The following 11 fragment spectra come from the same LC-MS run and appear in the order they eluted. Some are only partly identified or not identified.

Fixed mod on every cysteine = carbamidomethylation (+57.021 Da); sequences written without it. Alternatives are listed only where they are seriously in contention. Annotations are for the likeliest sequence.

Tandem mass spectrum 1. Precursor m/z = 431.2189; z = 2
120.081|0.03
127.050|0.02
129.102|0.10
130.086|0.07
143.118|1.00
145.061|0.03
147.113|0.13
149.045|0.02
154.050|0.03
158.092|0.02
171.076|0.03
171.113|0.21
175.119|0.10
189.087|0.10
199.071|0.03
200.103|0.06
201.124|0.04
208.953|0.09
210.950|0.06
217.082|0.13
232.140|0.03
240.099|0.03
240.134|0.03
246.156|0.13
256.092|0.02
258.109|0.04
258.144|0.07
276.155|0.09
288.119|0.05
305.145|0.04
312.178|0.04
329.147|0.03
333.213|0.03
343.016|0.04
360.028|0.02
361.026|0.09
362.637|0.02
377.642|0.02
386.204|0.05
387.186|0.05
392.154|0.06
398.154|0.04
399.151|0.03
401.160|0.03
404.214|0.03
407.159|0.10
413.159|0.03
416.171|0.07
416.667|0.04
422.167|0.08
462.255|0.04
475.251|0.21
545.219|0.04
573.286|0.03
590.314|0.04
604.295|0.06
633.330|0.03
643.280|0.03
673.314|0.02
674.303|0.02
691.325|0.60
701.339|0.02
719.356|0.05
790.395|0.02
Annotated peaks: [(147.11, "y1 +K"), (276.16, "y2 +E"), (404.21, "y3 +Q"), (475.25, "y4 +A"), (604.30, "y5 +E"), (691.33, "y6 +S"), (790.40, "y7 +V"), (171.11, "b2 +AV"), (258.14, "b3 +S"), (387.19, "b4 +E"), (129.10, "y1-H2O"), (130.09, "y1-NH3"), (386.20, "y3-H2O"), (673.31, "y6-H2O"), (674.30, "y6-NH3"), (240.13, "b3-H2O"), (143.12, "a2"), (189.09, "internal-SE-CO"), (199.07, "internal-SE-H2O"), (200.10, "internal-AQ"), (217.08, "internal-SE"), (240.10, "internal-QE-H2O"), (258.11, "internal-QE"), (288.12, "internal-SEA"), (329.15, "internal-EAQ")]
Proposed sequence: AVSEAQEK
Assignment confidence: 99%
Next best: none
Error: -0.8 ppm; Taxon: Homo sapiens

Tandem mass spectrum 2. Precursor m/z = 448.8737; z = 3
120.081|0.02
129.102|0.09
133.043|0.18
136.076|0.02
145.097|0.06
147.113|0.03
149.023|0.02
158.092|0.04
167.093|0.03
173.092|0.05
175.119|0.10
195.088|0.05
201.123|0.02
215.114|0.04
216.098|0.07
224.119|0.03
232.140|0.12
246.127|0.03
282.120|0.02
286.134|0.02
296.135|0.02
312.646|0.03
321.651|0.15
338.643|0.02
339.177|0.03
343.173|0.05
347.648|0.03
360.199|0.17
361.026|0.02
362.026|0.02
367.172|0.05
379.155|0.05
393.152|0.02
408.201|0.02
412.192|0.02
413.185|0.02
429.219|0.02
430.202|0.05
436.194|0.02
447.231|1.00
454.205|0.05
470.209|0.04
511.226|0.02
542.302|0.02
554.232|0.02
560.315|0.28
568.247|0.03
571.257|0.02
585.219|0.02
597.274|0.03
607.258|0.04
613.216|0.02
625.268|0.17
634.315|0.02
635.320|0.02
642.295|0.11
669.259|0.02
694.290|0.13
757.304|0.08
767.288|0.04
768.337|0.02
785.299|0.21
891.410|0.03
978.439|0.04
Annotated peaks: [(175.12, "y1 +R"), (232.14, "y2 +G"), (360.20, "y3 +Q"), (447.23, "y4 +S"), (224.12, "y4²⁺"), (560.32, "y5 +I"), (891.41, "y9"), (978.44, "y10 +S"), (173.09, "b2 +AT"), (367.17, "b4 +GH"), (454.21, "b5 +S"), (511.23, "b6 +G"), (568.25, "b7 +G"), (625.27, "b8 +G"), (785.30, "b9 +C"), (393.15, "b9²⁺"), (158.09, "y1-NH3"), (215.11, "y2-NH3"), (343.17, "y3-NH3"), (429.22, "y4-H2O"), (430.20, "y4-NH3"), (542.30, "y5-H2O"), (436.19, "b5-H2O"), (607.26, "b8-H2O"), (767.29, "b9-H2O"), (145.10, "a2"), (339.18, "a4"), (597.27, "a8"), (757.30, "a9"), (167.09, "internal-GH-CO"), (195.09, "internal-GH"), (201.12, "internal-IS"), (216.10, "internal-SQ"), (282.12, "internal-GHS"), (296.14, "internal-TGH"), (133.04, "imm. C(cam)")]
Proposed sequence: ATGHSGGGCISQGR
Assignment confidence: 99%
Next best: none
Error: -0.6 ppm; Taxon: Homo sapiens

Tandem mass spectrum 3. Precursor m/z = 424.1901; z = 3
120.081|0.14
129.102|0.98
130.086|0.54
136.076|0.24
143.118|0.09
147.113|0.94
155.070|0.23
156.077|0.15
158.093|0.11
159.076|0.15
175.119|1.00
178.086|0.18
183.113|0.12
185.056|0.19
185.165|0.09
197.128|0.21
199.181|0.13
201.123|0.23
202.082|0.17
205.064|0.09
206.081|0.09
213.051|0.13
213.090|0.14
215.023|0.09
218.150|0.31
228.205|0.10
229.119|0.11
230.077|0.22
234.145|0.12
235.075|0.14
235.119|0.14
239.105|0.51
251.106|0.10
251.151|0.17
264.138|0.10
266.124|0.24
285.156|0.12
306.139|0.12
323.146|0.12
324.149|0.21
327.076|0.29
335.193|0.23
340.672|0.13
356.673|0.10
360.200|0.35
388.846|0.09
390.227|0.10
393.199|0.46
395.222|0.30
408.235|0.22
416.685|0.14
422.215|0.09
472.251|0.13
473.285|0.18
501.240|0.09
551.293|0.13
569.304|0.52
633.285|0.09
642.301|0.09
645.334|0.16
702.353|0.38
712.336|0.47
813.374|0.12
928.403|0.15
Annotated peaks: [(147.11, "y1 +K"), (234.15, "y2 +S"), (335.19, "y3 +T"), (472.25, "y4 +H"), (569.30, "y5 +P"), (285.16, "y5²⁺"), (813.37, "y7 +DE"), (928.40, "y8 +D"), (229.12, "b2 +ID"), (129.10, "y1-H2O"), (130.09, "y1-NH3"), (551.29, "y5-H2O"), (340.67, "y6-H2O²⁺"), (201.12, "a2")]
Proposed sequence: IDNDDEPHTSK
Assignment confidence: 99%
Next best: none
Error: +0.9 ppm; Taxon: Homo sapiens

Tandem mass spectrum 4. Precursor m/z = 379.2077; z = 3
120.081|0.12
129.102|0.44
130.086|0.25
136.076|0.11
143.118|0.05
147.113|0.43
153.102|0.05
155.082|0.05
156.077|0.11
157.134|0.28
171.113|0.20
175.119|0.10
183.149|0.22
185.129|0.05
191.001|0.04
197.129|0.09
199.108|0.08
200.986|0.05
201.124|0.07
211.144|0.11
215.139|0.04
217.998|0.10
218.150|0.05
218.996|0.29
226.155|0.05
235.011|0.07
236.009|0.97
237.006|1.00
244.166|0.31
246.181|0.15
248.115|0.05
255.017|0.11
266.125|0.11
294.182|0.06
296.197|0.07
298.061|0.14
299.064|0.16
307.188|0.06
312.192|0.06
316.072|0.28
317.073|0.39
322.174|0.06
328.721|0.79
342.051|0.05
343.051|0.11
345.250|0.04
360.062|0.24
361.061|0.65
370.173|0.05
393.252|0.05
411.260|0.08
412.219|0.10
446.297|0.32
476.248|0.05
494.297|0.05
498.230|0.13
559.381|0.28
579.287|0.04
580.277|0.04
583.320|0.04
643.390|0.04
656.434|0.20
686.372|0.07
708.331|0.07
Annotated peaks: [(147.11, "y1 +K"), (244.17, "y2 +P"), (686.37, "y6"), (412.22, "y7²⁺ +H"), (476.25, "y9²⁺ +GA"), (185.13, "b2 +AL"), (129.10, "y1-H2O"), (130.09, "y1-NH3"), (226.16, "y2-H2O"), (157.13, "a2")]
Proposed sequence: ALGAHLEAEPK
Assignment confidence: 90%
Next best: none
Error: -1.8 ppm; Taxon: Homo sapiens
Further peaks fit a co-eluting peptide: TPITVVK, charge 2, m/z 379.24; its peaks: b2 199.11, y2 246.18, b3 312.19, y3 345.25, y4 446.30, y5 559.38, y6 656.43

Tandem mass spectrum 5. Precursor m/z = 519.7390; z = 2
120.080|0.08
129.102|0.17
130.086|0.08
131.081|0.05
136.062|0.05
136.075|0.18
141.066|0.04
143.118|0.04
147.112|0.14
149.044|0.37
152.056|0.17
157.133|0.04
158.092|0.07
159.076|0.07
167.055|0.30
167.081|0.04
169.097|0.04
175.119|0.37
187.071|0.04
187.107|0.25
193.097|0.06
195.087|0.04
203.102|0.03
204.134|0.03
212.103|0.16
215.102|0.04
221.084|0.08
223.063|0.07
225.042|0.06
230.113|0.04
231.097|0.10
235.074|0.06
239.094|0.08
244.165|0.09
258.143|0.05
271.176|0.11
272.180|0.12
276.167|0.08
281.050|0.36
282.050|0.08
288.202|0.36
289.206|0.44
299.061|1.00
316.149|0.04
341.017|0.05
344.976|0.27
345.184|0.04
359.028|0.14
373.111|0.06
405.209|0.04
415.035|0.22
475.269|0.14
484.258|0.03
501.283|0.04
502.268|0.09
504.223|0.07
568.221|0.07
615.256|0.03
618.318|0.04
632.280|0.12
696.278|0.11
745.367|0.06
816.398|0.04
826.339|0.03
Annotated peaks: [(175.12, "y1 +R"), (568.22, "y4 +DM(ox)M"), (696.28, "y5 +Q"), (159.08, "b2 +AS"), (230.11, "b3 +A"), (158.09, "y1-NH3"), (504.22, "y4-CH4SO"), (632.28, "y5-CH4SO"), (745.37, "y6-CH4SO"), (816.40, "y7-CH4SO"), (141.07, "b2-H2O"), (212.10, "b3-H2O"), (131.08, "a2")]
Proposed sequence: ASALQDM(ox)MR
Assignment confidence: 50%
Next best: ASALQDMM(ox)R (35%)
Localization is not certain.
Taxon: Homo sapiens

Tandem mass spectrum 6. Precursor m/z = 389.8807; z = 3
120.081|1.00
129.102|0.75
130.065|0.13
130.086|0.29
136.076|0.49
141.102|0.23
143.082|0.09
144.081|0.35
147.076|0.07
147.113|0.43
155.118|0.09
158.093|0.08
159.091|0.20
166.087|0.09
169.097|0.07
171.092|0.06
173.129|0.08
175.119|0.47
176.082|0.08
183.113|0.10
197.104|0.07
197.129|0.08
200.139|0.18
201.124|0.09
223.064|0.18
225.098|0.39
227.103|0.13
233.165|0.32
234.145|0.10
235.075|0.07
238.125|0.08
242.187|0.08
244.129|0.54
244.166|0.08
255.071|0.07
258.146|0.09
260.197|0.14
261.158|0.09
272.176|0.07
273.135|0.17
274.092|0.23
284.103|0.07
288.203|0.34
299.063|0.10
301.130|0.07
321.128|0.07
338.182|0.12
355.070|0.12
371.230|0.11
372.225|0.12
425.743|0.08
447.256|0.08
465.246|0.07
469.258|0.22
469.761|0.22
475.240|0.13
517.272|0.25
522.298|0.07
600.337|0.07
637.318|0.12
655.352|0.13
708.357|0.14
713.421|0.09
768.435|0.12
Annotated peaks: [(147.11, "y1 +K"), (234.15, "y2 +S"), (447.26, "y4 +NV"), (655.35, "y6 +AH"), (768.44, "y7 +L"), (129.10, "y1-H2O"), (130.09, "y1-NH3"), (159.09, "imm. W")]
Proposed sequence: VNWLAHNVSK
Assignment confidence: 90%
Next best: none
Error: +0.5 ppm; Taxon: Homo sapiens

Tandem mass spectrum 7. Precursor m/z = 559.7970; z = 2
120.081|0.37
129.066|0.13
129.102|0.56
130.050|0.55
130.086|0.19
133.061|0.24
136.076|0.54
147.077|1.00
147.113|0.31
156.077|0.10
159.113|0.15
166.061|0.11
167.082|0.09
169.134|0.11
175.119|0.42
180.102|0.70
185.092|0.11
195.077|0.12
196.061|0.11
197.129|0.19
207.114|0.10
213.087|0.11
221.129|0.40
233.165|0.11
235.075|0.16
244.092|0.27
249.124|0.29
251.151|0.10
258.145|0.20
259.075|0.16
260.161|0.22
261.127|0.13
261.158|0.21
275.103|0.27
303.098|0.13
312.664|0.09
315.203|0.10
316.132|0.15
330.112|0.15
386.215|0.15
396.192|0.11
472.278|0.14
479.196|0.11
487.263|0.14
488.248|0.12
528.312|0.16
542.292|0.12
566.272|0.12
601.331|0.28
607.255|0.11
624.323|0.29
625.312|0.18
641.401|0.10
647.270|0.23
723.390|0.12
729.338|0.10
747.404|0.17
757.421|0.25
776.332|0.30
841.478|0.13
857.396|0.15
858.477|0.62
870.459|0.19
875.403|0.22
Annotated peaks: [(175.12, "y1 +R"), (488.25, "y4 +SPE"), (601.33, "y5 +I"), (757.42, "y7 +GV"), (858.48, "y8 +T"), (261.13, "b2 +LM(ox)"), (197.13, "b2-CH4SO")]
Proposed sequence: LM(ox)TGVISPER
Assignment confidence: 90%
Next best: none
Error: -0.6 ppm; Taxon: Homo sapiens

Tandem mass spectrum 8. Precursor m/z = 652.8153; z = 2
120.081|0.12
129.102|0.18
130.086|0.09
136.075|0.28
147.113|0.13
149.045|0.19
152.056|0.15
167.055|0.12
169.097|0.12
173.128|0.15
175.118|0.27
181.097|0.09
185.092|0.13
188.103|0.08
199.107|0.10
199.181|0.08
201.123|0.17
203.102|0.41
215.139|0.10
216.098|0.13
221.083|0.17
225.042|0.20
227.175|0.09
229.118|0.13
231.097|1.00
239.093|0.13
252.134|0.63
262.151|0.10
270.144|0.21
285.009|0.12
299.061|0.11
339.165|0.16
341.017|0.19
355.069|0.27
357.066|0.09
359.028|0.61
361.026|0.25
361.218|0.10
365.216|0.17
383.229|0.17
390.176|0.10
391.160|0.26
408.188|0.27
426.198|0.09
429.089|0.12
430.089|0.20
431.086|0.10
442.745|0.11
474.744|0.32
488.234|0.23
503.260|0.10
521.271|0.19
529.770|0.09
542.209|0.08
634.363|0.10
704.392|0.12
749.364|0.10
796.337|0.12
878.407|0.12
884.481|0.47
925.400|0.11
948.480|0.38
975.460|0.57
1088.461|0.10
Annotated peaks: [(147.11, "y1 +K"), (749.36, "y7"), (878.41, "y8 +E"), (975.46, "y9 +P"), (488.23, "y9²⁺"), (231.10, "b2 +TE"), (129.10, "y1-H2O"), (130.09, "y1-NH3"), (203.10, "a2"), (542.21, "internal-PEEDA")]
Proposed sequence: TEVPEEDALSSK
Assignment confidence: 90%
Next best: none
Error: +1.3 ppm; Taxon: Homo sapiens

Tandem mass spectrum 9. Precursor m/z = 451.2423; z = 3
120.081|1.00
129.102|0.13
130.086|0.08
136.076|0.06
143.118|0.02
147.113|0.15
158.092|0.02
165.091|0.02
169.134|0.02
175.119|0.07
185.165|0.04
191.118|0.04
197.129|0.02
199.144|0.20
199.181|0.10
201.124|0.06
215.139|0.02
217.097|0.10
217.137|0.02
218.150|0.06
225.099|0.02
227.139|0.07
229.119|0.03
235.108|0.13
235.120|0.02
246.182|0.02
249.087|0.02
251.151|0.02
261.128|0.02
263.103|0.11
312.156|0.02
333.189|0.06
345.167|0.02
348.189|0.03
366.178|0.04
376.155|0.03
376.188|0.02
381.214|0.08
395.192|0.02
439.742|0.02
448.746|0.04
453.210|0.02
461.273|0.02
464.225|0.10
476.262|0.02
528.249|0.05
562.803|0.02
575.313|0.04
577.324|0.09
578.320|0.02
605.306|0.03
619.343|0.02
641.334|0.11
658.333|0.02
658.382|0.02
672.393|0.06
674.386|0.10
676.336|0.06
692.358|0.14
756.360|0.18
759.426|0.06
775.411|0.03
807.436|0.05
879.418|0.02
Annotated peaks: [(175.12, "y1 +R"), (333.19, "y3 +GT"), (464.23, "y4 +M"), (235.12, "b2 +HP"), (476.26, "b4 +QL"), (605.31, "b5 +E"), (676.34, "b6 +A"), (775.41, "b7 +V"), (158.09, "y1-NH3"), (345.17, "b3-H2O"), (658.33, "b6-H2O")]
Proposed sequence: HPQLEAVLMGTR
Assignment confidence: 90%
Next best: none
Error: -2.0 ppm; Taxon: Homo sapiens

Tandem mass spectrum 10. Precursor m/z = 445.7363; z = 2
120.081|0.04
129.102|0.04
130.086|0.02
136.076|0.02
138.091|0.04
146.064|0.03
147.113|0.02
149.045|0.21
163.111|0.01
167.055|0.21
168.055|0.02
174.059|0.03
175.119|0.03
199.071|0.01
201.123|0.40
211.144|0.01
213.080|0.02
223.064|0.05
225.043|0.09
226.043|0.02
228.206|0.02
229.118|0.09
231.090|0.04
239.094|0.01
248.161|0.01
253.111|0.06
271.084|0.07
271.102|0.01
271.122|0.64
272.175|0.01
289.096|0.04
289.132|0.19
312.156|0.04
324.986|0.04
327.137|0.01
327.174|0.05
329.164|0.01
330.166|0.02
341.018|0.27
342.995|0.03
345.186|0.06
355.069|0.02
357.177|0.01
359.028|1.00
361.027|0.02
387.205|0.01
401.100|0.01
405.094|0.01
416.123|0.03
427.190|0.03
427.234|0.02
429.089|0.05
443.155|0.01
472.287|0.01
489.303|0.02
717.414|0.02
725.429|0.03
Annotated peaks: [(147.11, "y1 +K"), (248.16, "y2 +T"), (489.30, "y5 +GAI"), (717.41, "y7 +DL"), (174.06, "b1 +(ac)-M"), (129.10, "y1-H2O"), (130.09, "y1-NH3"), (146.06, "a1")]
Proposed sequence: (ac)-MDLGAITK
Assignment confidence: 90%
Next best: none
Error: +0.2 ppm; Taxon: Homo sapiens

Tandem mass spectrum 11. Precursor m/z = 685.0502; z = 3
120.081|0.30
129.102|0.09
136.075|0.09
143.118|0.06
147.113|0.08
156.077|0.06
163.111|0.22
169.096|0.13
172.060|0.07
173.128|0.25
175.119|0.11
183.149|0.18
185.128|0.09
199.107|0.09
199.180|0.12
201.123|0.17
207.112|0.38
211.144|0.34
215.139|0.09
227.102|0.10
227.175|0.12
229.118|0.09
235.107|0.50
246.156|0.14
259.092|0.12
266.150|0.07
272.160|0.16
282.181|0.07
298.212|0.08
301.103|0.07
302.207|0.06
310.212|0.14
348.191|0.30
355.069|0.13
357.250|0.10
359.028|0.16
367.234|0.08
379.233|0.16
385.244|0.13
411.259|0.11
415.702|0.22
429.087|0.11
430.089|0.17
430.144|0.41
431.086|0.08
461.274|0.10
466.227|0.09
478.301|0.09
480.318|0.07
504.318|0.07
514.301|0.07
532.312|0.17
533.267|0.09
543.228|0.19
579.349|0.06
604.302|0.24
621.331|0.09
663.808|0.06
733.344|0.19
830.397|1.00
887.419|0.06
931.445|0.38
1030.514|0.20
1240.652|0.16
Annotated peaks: [(175.12, "y1 +R"), (246.16, "y2 +A"), (533.27, "y5 +SAE"), (604.30, "y6 +A"), (733.34, "y7 +E"), (830.40, "y8 +P"), (415.70, "y8²⁺"), (931.45, "y9 +T"), (466.23, "y9²⁺"), (1030.51, "y10 +V"), (1240.65, "y12 +PL"), (235.11, "b2 +SF"), (348.19, "b3 +L"), (461.27, "b4 +L"), (532.31, "b5 +A"), (514.30, "b5-H2O"), (207.11, "a2"), (504.32, "a5"), (169.10, "internal-PA"), (173.13, "internal-VT-CO"), (183.15, "internal-LP-CO"), (185.13, "internal-LA"), (199.11, "internal-TP"), (199.18, "internal-LL-CO"), (201.12, "internal-VT"), (211.14, "internal-LP"), (227.10, "internal-PE"), (227.18, "internal-LL"), (266.15, "internal-PAP"), (282.18, "internal-ALP"), (298.21, "internal-LLA"), (310.21, "internal-PLV"), (379.23, "internal-LPAP"), (411.26, "internal-PLVT"), (478.30, "internal-PAPLV"), (579.35, "internal-PAPLVT"), (120.08, "imm. F")]
Proposed sequence: SFLLALPAPLVTPEASAEAR
Assignment confidence: 99%
Next best: none
Error: +1.6 ppm; Taxon: Homo sapiens

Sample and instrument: Taxon: Homo sapiens. The study asks how acute myeloid leukemia cells become resistant to venetoclax and gilteritinib, with RAS pathway stimulation as the suspected cause. Kinome profiling by multiplexed kinase inhibitor bead enrichment compared MOLM-14 cells with wild type or G12C-mutant NRAS, either treatment-naive or venetoclax resistant. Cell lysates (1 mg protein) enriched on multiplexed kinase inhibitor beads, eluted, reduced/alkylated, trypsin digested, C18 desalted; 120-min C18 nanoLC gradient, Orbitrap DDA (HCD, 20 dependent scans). Peptides were generated by digestion with trypsin. The instrument in this experiment was Q Exactive HF; ions were fragmented by HCD.